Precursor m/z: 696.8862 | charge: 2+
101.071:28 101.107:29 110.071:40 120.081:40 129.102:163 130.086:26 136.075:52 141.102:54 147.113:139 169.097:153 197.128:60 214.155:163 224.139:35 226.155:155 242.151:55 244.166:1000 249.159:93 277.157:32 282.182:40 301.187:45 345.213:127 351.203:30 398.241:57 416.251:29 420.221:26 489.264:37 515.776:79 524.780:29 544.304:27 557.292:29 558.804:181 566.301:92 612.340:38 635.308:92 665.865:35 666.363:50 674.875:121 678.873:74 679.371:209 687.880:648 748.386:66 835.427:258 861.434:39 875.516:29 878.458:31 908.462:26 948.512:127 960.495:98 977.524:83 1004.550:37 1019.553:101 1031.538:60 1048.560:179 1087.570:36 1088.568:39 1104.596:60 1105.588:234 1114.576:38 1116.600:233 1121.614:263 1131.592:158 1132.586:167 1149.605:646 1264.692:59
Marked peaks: y1 +K at 147.113 | y2 +P at 244.166 | y3 +T at 345.213 | y4 +A at 416.251 | y8 at 875.516 | y9 +E at 1004.550 | y11 +LF at 1264.692 | b2 +QL at 242.151 | b7 at 878.458 | b8 +V at 977.524 | b8²⁺ at 489.264 | b9 +A at 1048.560 | b9²⁺ at 524.780 | b10 +T at 1149.605 | y1-H2O at 129.102 | y1-NH3 at 130.086 | y2-H2O at 226.155 | y4-H2O at 398.241 | y7-H2O²⁺ at 351.203 | b2-H2O at 224.139 | b7-NH3 at 861.434 | b8-NH3 at 960.495 | b9-NH3 at 1031.538 | b9-H2O²⁺ at 515.776 | b10-H2O at 1131.592 | b10-NH3 at 1132.586 | b10-H2O²⁺ at 566.301 | a1 at 101.071 | a2 at 214.155 | a10 at 1121.614 | prec-H2O²⁺ at 687.880 | K immonium at 101.107 | F immonium at 120.081
Candidates, best first:
1. QLFERFGVATPK 0.99
Chemical formula: C65H101N17O17 | Precursor error: +1.2 ppm | Bond coverage: 9 of 11 | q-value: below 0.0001 | Protein: Succinate--CoA ligase [ADP-forming] subunit beta (sucC, B2UMH5) | Location: 10-21 | Stretches of unproven order: R5-G7
Likely interfering peptide: IYPAISLSQSGTR (2+), giving b2 at 277.157 | y4 at 420.221 | y6 at 635.308 | y8 at 835.427 | y9 at 948.512 | y10 at 1019.553 | y11 at 1116.600

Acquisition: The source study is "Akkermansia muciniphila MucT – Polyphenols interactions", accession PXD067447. The sample comes from Akkermansia muciniphila ATCC BAA-835. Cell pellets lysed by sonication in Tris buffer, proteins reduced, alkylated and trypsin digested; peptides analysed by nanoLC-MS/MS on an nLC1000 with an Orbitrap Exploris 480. The digest was prepared with trypsin. Acquisition: HCD on Orbitrap Exploris 480.